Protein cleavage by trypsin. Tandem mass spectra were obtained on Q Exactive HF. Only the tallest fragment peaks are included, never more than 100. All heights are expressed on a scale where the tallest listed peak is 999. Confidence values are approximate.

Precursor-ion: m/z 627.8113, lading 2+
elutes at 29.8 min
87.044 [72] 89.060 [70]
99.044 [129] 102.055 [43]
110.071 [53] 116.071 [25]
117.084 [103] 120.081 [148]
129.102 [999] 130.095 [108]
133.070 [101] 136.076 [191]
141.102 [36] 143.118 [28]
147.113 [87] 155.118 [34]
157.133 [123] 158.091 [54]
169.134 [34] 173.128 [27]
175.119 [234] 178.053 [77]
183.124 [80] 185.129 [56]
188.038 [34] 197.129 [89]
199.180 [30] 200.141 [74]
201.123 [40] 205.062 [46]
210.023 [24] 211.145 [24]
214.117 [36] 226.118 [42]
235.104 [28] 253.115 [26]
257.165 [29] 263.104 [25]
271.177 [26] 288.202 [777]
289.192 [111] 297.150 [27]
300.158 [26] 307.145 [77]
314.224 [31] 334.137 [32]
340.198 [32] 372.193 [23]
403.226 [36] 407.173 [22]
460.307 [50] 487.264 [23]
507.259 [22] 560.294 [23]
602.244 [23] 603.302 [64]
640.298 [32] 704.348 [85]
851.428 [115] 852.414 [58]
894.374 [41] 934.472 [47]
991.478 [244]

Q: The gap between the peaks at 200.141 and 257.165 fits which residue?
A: Gap: 57.024 | Match: glycine (G) | Residue mass: 57.021

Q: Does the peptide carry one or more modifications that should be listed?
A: Yes. Modification entry: oxidation on M4.

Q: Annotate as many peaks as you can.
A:
  102.055 Imm-E
  120.081 Imm-F
  158.091 y1-NH3+
  175.119 y1+
  200.141 b2+
  257.165 b3+
  271.177 y2-NH3+
  288.202 y2+
  340.198 b4-CH4SO+
  403.226 y3+
  487.264 b5-CH4SO+
  603.302 y5+
  704.348 y6+
  851.428 y7+
  991.478 y9-CH4SO+

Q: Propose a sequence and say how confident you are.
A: AKGM[+15.9949]FTAEDLR
Reliability: 98%

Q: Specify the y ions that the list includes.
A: y1, y2, y3, y5, y6 and y7.

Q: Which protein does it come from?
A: V-type proton ATPase subunit F (Atp6v1f, Q9D1K2), residues 109 to 119.